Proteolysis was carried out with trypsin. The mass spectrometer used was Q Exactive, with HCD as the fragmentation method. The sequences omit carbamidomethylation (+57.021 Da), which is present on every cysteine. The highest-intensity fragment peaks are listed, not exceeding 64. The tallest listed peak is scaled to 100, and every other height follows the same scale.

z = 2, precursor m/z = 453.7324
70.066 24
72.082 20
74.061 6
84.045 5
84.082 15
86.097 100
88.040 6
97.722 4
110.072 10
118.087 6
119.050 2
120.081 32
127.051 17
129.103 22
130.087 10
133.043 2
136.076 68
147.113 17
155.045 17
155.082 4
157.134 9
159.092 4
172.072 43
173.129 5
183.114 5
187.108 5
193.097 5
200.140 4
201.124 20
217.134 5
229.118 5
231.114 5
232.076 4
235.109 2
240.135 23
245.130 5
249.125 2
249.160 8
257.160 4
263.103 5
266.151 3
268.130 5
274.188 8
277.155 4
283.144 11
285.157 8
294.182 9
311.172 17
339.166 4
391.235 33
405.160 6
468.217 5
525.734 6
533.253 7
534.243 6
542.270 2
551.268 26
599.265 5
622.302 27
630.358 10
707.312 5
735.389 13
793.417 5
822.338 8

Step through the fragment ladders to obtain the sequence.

Precursor m/z 453.7324 at 2+ works out to 905.450 Da neutral mass.

Take water plus a proton (19.018) as the start and read the y series from the C-terminus:
y1 147.113: +128.095 = K
y2 294.182: +147.069 = F
y3 391.235: +97.053 = P
y4 551.268: +160.033 = C(+57.02)
y5 622.302: +71.034 = A
y6 735.389: +113.087 = L/I
Delta mass, final y ion to intact peptide (MH+): 171.07 = a gap that may be G + N (this step gives no order)

Series: b; read from: N-terminus; start: a proton (1.007):
b2 172.072: +171.065 = a gap that may be G + N (this step gives no order)
b3 285.157: +113.085 = L/I

Partial sequence: [171.065]LACPFK. Any L could be I.

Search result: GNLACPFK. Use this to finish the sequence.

Gap 171.065 -> GN (171.064)
Its calculated mass is 905.443 Da, and the precursor gives 905.450.

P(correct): 99%
Ion assignments: 147.113 -> y1; 294.182 -> y2; 391.235 -> y3; 551.268 -> y4; 622.302 -> y5; 735.389 -> y6; 172.072 -> b2; 285.157 -> b3; 129.103 -> y1-H2O; 130.087 -> y1-NH3; 277.155 -> y2-NH3; 533.253 -> y4-H2O; 534.243 -> y4-NH3; 155.045 -> b2-NH3; 268.130 -> b3-NH3; 339.166 -> b4-NH3; 257.160 -> a3; 217.134 -> PF-CO internal; 232.076 -> AC internal; 245.130 -> PF internal; 405.160 -> CPF internal; 70.066 -> P immonium; 84.082 -> K-NH3 immonium; 86.097 -> L/I immonium; 120.081 -> F immonium; 133.043 -> C(cam) immonium